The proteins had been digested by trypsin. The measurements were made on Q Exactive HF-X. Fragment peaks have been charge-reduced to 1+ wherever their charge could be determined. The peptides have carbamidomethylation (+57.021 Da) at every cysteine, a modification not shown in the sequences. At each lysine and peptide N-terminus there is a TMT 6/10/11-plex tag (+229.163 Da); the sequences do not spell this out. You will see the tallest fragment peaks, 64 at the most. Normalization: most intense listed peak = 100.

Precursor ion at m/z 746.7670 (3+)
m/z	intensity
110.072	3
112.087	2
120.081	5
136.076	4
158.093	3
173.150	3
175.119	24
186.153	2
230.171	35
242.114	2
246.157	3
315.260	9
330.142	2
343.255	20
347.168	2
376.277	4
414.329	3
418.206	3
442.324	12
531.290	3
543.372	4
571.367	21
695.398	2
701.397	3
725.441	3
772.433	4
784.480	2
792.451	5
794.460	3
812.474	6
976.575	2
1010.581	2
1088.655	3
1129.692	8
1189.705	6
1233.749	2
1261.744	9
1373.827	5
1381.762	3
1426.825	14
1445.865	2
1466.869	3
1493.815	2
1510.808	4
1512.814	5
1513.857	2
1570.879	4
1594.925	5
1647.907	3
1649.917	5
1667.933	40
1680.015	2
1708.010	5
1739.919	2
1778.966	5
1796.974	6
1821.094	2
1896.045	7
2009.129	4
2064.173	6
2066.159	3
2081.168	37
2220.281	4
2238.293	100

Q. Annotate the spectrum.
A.
y1 175.119
y3 347.168
y4 418.206
y5 531.290
y7 701.397
y8 772.433
y9 1129.692
y12 1426.825
y13 1513.857
y14 1570.879
y15 1667.933
y16 1796.974
y17 1896.045
b1 343.255
b2 442.324
b3 571.367
b5 725.441
b6 812.474
b10 1466.869
b12 1594.925
b13 1708.010
b14 1821.094
b17 2064.173
y1-NH3 158.093
y3-NH3 330.142
y15-H2O 1649.917
y16-H2O 1778.966
b6-H2O 794.460
a1 315.260
a2 414.329
a3 543.372
a6 784.480
a13 1680.015
precursor 2238.293
internal-PGS 242.114
R-NH3 immonium 112.087
whole tag 230.171

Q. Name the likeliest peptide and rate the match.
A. LVEPGSPAEKAGLLAGDR (0.99)

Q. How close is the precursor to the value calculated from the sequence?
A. Calculated m/z: 746.7668; error: +0.3 ppm.